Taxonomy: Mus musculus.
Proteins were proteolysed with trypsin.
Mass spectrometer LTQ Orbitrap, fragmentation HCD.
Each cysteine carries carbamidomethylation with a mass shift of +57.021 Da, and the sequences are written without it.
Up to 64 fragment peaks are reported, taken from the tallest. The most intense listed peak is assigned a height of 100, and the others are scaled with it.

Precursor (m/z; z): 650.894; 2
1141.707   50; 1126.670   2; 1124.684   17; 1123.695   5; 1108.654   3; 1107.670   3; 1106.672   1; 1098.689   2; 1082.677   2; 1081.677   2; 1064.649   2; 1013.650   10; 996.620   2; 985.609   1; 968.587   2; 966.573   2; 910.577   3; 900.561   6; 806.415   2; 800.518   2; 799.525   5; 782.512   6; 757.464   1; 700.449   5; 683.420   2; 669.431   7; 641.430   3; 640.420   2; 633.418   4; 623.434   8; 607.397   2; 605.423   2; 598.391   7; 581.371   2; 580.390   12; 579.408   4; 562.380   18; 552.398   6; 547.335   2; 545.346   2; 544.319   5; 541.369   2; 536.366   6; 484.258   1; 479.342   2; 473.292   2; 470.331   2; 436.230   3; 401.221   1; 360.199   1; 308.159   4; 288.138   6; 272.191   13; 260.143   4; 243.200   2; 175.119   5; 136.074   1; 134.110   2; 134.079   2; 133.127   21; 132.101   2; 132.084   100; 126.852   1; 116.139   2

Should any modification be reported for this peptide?
Yes. Present: dimethylation on the N-terminus and dimethylation on K6.

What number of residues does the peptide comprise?
Residue count: 11.

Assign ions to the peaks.
175.119 y1, 360.199 y3, 544.319 y5, 700.449 y6, 799.525 y7, 900.561 y8, 1013.650 y9, 1141.707 y10, 288.138 b2, 401.221 b3, 757.464 b6, 1126.670 b10, 683.420 y6-NH3, 996.620 y9-NH3, 1123.695 y10-H2O, 1124.684 y10-NH3, 484.258 b4-H2O, 1108.654 b10-H2O, 132.084 a1, 260.143 a2

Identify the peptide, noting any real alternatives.
[+28.0313]-MQLTVK[+28.0313]ALQGR (confidence 90%)

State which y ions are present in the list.
y1, y3, y5, y6, y7, y8, y9 and y10.

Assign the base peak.
m/z 132.084 is due to a1, that is, the first residue (M), charge 1+, minus CO.

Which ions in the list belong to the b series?
b2, b3, b6 and b10.

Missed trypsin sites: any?
No, none.